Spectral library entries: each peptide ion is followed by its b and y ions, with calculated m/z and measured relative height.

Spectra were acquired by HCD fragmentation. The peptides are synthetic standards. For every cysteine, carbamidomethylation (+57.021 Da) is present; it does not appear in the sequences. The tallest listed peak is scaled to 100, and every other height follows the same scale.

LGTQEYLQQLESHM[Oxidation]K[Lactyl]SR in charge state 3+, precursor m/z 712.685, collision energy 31
171.113 44 b2+
175.119 100 y1+
262.151 21 y2+
272.160 28 b3+
305.155 2 y4++
373.684 10 y5++
400.219 11 b4+
417.200 16 y6++
462.267 14 y3+
481.722 11 y7++
529.262 8 b5+
538.264 31 y8++
602.293 29 y9++
609.302 21 y4+
666.322 35 y10++
692.325 21 b6+
722.864 57 y11++
746.361 14 y5+
804.396 48 y12++
805.409 18 b7+
833.393 21 y6+
868.917 60 y13++
932.947 31 y14++
962.436 31 y7+
981.467 7 b16++
983.470 9 y15++
1011.981 24 y16++
1061.526 2 b9+
1075.520 25 y8+
1174.610 3 b10+
1203.579 14 y9+
1303.653 1 b11+
1331.637 3 y10+
1444.721 8 y11+
1674.779 1 b14+

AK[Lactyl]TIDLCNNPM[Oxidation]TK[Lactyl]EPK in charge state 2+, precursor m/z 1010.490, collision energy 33
147.113 15 y1+
244.166 61 y2+
272.160 100 b2+
373.208 71 y3+
573.324 12 y4+
601.319 12 b5+
674.372 20 y5+
918.460 44 y7+
1032.503 15 y8+
1146.546 16 y9+

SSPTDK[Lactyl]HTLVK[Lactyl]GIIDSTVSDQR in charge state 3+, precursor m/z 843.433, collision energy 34
175.071 10 b2+
175.119 68 y1+
303.178 100 y2+
505.237 32 y4+
604.305 27 y5+
705.353 26 y6+
792.385 51 y7+
907.412 88 y8+
926.421 31 b8+
1020.496 90 y9+
1039.505 19 b9+
1138.574 36 b10+
1177.590 11 b21++
1177.614 11 y20++
1190.601 31 y11+
1390.717 13 y12+
1395.711 18 b12+

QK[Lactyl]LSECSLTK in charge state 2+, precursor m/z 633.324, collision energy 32
147.113 100 y1+
248.160 88 y2+
329.182 57 b2+
361.245 11 y3+
409.689 4 b6++
442.266 8 b3+
448.277 21 y4+
569.295 8 y9++
658.341 7 b5+
737.350 2 y6+
818.371 5 b6+
824.382 3 y7+

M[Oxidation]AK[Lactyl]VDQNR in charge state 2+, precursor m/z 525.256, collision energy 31
175.119 13 y1+
219.080 21 b2+
289.162 8 y2+
316.162 1 y5++
416.220 11 y6++
417.220 36 y3+
419.196 47 b3+
451.738 2 y7++
518.264 2 b4+
532.247 64 y4+
631.316 100 y5+
761.350 1 b6+
831.432 56 y6+
875.393 1 b7+
902.469 19 y7+